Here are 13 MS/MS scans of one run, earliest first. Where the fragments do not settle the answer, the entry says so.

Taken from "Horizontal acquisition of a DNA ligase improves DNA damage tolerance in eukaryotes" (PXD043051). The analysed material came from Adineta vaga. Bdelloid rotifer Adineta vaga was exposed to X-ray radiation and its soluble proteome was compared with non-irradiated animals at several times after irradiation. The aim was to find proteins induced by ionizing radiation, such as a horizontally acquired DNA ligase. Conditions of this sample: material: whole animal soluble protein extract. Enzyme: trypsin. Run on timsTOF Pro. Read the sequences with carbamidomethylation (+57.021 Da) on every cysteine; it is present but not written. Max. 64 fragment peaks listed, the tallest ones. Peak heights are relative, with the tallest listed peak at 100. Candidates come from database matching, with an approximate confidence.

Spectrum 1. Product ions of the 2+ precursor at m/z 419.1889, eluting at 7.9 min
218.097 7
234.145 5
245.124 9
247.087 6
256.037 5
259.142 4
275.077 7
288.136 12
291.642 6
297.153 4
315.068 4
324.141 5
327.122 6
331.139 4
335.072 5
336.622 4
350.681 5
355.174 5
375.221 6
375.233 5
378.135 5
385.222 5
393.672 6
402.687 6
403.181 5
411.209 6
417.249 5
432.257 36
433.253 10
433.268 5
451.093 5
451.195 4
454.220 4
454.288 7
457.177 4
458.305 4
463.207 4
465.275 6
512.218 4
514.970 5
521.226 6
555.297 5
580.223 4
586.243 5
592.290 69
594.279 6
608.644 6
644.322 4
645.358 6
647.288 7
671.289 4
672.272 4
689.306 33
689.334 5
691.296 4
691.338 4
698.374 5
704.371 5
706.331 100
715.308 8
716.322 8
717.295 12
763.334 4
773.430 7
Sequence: MNCGLSR, 0.80; or anything else, 0.20
Assignments:
706.33: y6
592.29: y5
432.26: y4
689.31: y6-NH3
288.14: y5-NH3(2+)
245.12: y2-NH3
218.10: a2
375.23: y3

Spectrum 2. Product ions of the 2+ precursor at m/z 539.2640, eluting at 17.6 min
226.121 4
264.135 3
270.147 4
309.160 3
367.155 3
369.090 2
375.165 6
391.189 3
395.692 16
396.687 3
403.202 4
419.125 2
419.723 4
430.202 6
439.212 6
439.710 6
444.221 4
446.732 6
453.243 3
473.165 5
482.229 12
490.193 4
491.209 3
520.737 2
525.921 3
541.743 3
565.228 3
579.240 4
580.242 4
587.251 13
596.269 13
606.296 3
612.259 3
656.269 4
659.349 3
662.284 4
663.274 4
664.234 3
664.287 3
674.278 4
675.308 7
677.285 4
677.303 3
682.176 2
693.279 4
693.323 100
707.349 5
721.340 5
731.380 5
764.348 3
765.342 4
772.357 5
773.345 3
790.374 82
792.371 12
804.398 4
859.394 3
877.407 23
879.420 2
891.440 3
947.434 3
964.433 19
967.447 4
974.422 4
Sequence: LSSPPNYDGK, 0.95
Mods: none
Formula: C47H72N12O17
Calculated monoisotopic mass: 1076.5138 Da
Precursor error: -0.4 ppm
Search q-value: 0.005
Assignments:
693.32: y6
790.37: y7
877.41: y8
964.43: y9
395.69: y7(2+)
587.25: int PPNYD
596.27: y5
482.23: y4
675.31: y6-H2O
375.17: int PNY
439.71: y8(2+)+i
430.20: y8-H2O(2+)
439.21: y8(2+)
772.36: y7-H2O
490.19: int PNYD
270.15: b3-H2O
579.24: y5-NH3
859.39: y8-H2O
773.35: y7-NH3

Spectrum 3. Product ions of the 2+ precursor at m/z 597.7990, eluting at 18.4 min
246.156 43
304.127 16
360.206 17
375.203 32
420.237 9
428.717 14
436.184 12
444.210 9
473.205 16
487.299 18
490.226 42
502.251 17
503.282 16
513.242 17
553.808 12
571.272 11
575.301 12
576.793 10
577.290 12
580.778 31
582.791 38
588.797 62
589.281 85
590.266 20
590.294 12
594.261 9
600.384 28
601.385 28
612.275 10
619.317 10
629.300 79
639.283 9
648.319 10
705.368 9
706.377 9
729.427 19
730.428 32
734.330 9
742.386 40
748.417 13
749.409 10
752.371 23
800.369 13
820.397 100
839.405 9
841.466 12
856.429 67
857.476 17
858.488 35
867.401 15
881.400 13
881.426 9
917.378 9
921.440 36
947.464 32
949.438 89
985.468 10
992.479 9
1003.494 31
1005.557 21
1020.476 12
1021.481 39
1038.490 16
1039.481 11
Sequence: YKQERDEAR, 0.35; or anything else, 0.65
Assignments:
820.40: b6
949.44: b7
589.28: precursor-NH3(2+)
629.30: y5-NH3
588.80: precursor-H2O(2+)
246.16: y2
490.23: y4
921.44: a7
375.20: y3
473.21: y4-NH3
1020.48: b8
992.48: a8
705.37: b5

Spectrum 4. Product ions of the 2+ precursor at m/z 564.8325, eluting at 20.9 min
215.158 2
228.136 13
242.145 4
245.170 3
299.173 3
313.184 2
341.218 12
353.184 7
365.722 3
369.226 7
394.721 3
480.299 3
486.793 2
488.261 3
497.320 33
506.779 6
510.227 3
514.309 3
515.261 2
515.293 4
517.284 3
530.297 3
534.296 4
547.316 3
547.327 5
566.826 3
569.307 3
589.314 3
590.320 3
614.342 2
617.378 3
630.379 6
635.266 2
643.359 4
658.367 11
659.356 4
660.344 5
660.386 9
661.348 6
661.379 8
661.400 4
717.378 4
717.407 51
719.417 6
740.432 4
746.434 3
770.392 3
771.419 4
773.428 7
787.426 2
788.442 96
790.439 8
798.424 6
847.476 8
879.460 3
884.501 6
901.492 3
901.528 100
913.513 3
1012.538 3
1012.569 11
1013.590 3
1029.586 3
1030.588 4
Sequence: VQIAGYPRPK, 0.95
Mods: none
Formula: C52H85N15O13
Calculated monoisotopic mass: 1127.6451 Da
Precursor error: +4.7 ppm
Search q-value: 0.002
Assignments:
901.53: y8
788.44: y7
717.41: y6
497.32: y4
228.14: b2
341.22: b3
1012.57: y9-NH3
660.39: y5
884.50: y8-NH3
506.78: y9-NH3(2+)
771.42: y7-NH3
643.36: y5-NH3
515.29: y9(2+)
394.72: y7(2+)
1029.59: y9
480.30: y4-NH3

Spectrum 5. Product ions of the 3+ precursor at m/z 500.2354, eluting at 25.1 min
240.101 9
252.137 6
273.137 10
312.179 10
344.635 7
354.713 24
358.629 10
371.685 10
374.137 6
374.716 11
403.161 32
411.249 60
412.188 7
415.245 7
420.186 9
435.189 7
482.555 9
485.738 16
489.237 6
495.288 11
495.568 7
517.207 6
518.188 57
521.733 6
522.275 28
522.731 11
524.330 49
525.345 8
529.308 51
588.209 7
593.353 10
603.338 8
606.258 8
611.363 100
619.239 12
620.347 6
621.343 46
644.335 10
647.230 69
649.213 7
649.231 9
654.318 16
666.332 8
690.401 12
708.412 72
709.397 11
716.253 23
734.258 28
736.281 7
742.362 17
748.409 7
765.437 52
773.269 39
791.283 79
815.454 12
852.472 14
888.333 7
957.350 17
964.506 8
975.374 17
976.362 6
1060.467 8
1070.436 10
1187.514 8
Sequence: EINM(+15.99)DDATIFWK, 0.25; or anything else, 0.75
Assignments:
765.44: y6
734.26: b6
716.25: b6-H2O
619.24: b5
593.35: y4
888.33: b8-H2O
748.41: y6-NH3
489.24: y8-H2O(2+)

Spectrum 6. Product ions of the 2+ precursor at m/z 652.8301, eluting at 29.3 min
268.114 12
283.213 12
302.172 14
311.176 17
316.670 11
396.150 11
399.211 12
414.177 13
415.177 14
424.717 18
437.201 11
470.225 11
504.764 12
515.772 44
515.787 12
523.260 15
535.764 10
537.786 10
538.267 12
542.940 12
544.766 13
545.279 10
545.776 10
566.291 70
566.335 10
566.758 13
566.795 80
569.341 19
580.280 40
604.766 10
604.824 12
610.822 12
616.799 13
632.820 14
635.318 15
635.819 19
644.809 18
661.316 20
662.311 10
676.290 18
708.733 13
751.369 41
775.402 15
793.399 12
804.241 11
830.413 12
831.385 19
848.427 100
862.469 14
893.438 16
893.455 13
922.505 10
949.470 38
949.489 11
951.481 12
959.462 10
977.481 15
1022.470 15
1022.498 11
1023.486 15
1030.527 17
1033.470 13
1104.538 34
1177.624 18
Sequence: unassigned

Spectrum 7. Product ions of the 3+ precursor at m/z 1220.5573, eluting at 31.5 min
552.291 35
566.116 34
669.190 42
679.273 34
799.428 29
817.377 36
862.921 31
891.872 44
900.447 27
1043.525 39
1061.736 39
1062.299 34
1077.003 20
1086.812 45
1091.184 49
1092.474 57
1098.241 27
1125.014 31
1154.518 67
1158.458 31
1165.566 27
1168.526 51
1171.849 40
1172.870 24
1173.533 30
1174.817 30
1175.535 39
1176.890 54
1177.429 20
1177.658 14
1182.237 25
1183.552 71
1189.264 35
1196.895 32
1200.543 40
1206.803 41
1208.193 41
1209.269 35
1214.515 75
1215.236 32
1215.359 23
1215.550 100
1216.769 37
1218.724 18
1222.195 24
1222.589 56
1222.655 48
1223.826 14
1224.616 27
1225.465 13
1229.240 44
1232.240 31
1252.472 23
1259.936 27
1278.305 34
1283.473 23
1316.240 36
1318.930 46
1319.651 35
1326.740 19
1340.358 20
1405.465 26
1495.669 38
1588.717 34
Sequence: unknown

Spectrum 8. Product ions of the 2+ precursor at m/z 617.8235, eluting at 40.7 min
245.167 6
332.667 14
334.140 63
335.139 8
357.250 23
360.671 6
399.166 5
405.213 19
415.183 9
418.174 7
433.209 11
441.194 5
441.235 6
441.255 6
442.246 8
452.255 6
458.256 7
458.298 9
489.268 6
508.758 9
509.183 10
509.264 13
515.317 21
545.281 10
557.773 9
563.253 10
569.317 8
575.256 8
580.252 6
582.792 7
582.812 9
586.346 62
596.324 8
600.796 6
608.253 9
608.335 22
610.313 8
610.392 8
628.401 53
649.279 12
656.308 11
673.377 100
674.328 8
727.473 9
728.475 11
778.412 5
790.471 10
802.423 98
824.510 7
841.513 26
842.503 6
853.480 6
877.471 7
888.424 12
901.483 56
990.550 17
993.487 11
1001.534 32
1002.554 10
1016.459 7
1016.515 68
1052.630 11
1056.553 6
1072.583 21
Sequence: AFDVESPWRK, 0.65; or anything else, 0.35
Assignments:
673.38: y5
802.42: y6
1016.52: y8
334.14: b3
586.35: y4
901.48: y7
405.21: a4
649.28: b6
433.21: b4
508.76: y8(2+)
569.32: y4-NH3
442.25: y7-H2O(2+)
Further peaks fit a co-eluting peptide: YACNVLGTPIK (2+, m/z 618.33): y3 357.25, y4 458.30, b4 509.18, y5 515.32, b5 608.25, y6 628.40, y7 727.47, y8 841.51, y10 1072.58

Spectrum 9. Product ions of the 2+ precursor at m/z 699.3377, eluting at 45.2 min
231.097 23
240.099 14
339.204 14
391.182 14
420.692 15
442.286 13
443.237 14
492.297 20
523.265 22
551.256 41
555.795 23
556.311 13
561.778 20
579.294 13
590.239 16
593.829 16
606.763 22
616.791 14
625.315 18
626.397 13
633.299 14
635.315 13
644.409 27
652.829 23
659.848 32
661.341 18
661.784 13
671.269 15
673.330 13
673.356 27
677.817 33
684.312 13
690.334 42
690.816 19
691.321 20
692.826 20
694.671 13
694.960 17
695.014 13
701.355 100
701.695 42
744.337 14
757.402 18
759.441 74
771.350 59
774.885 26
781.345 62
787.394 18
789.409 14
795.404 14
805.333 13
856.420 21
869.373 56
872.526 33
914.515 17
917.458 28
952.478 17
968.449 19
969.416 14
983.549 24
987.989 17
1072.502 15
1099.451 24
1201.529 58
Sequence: no peptide assigned

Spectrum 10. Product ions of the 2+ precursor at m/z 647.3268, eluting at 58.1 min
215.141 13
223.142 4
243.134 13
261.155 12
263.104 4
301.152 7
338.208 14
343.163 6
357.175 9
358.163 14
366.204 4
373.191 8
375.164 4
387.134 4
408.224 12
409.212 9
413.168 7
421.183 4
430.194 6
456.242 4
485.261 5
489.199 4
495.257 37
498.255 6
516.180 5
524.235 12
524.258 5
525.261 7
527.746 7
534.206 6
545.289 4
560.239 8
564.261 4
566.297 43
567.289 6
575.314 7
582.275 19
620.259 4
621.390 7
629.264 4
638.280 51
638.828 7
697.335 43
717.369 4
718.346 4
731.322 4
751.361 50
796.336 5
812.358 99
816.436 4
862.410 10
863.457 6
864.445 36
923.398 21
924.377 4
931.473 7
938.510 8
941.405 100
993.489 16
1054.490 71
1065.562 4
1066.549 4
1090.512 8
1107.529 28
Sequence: SVNELINDFDK, 0.90
Mods: none
Formula: C56H88N14O21
Calculated monoisotopic mass: 1292.6248 Da
Precursor error: +11.0 ppm
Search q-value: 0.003
Assignments:
638.28: y5
751.36: y6
864.45: y7
1107.53: y9
993.49: y8
524.24: y4
409.21: y3
357.18: int NEL
1090.51: y9-NH3
525.26: b5-H2O
413.17: b4-NH3
301.15: b3
343.16: int VNE
430.19: b4
456.24: int VNEL

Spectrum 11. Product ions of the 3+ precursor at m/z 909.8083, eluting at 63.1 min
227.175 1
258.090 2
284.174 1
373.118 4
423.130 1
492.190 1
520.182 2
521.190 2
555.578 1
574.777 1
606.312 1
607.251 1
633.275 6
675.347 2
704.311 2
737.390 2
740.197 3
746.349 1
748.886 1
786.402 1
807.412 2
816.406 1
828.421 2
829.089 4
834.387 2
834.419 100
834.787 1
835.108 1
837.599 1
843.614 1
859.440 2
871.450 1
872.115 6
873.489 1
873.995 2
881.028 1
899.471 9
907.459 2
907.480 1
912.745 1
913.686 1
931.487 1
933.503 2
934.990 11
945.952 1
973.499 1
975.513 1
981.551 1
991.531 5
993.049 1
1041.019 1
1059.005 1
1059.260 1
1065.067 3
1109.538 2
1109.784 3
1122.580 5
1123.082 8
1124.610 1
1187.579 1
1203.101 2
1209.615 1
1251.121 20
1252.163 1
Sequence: LIPCDFIAPVETQNPIRDNLHHK, 0.90
Mods: only the fixed ones
Formula: C121H191N35O35S
Calculated monoisotopic mass: 2726.3963 Da
Precursor error: +2.5 ppm
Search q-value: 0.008
Assignments:
834.42: y21(3+)
1251.12: y21(2+)
934.99: y16(2+)
899.47: y15(2+)
1123.08: y19(2+)+i
872.12: y22(3+)
1122.58: y19(2+)
991.53: y17(2+)
373.12: int PCD
1065.07: y18(2+)
704.31: int PCDFIA
859.44: b7
284.17: y2
746.35: b6
227.18: b2
423.13: int CDF

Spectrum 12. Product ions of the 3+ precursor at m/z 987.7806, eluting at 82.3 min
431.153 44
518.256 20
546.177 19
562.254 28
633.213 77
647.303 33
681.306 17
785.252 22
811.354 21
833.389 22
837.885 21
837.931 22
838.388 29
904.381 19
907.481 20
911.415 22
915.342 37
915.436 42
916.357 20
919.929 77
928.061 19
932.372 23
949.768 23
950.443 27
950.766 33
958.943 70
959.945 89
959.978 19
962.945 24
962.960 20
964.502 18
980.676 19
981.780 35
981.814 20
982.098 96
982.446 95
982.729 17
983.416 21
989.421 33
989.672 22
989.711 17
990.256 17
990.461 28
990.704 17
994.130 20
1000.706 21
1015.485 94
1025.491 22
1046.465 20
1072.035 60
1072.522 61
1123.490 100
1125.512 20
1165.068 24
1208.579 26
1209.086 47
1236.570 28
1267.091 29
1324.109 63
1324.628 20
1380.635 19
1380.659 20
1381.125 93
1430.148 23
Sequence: no confident match

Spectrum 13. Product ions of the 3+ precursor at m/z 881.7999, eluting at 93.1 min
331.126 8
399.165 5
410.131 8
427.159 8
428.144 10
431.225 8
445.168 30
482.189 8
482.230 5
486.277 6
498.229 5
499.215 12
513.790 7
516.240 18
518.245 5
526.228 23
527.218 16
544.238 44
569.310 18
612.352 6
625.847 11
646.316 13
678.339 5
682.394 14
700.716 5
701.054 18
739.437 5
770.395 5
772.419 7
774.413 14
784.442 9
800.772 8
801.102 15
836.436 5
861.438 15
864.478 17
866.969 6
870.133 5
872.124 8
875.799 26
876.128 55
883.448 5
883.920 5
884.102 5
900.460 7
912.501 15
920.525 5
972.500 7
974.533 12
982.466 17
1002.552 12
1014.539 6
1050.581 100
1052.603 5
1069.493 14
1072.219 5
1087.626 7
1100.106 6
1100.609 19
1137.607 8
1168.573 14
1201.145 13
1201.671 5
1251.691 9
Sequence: NPFNLIQLPNELLYLVFRHM(+15.99)R, 0.30; or anything else, 0.70
Assignments:
876.13: precursor-NH3(3+)
875.80: precursor-H2O(3+)
569.31: y8(2+)
861.44: y6
682.39: y10(2+)
974.53: y7
625.85: y9(2+)
1137.61: y8
431.23: y6(2+)